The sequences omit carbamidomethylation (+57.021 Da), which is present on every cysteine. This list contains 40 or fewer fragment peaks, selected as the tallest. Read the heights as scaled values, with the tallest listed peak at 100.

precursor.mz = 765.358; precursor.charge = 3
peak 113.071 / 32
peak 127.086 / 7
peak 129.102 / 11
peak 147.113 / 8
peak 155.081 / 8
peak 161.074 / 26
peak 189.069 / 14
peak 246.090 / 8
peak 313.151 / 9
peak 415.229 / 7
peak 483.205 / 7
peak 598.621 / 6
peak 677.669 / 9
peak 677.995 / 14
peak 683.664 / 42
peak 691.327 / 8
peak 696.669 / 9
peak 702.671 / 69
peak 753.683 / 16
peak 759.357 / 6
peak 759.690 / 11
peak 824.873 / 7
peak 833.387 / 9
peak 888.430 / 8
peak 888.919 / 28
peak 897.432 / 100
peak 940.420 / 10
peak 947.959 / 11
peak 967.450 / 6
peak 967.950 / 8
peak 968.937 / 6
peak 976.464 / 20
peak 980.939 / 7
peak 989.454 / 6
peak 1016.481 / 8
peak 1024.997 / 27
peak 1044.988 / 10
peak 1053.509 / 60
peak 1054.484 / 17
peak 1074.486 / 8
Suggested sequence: GMGPGTPAGYGR(+14.02)GREEYEGPNK
Match confidence: 15%
Runners-up: GMGPGTPAGYGRGR(+14.02)EEYEGPNK (15%)
Annotation for the first candidate:
127.086 internal-GP-CO
129.102 y1-H2O
147.113 y1
155.081 internal-GP
161.074 a2
189.069 b2
246.090 b3
313.151 internal-GPGT
415.229 y4
483.205 y8^2+
683.664 y19^3+
702.671 y20^3+
759.357 precursor-H2O^3+
759.690 precursor-NH3^3+
888.430 y16-H2O^2+
888.919 y16-NH3^2+
897.432 y16^2+
940.420 b18^2+
947.959 y17^2+
967.450 y18-H2O^2+
967.950 y18-NH3^2+
968.937 b19^2+
976.464 y18^2+
1016.481 y19-NH3^2+
1024.997 y19^2+
1044.988 y20-NH3^2+
1053.509 y20^2+
1074.486 b21^2+

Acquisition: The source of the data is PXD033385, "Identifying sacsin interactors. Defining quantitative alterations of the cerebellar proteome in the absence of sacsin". Organisms in this study: Homo sapiens and Mus musculus. Conditions of this sample: strain: C57BL/6; material: cerebellum; genotype: Sacs knockout; extract: whole tissue lysate (8 M urea); method: Orbitrap Exploris 480. Cleavage enzyme: trypsin. Spectra were acquired by HCD fragmentation.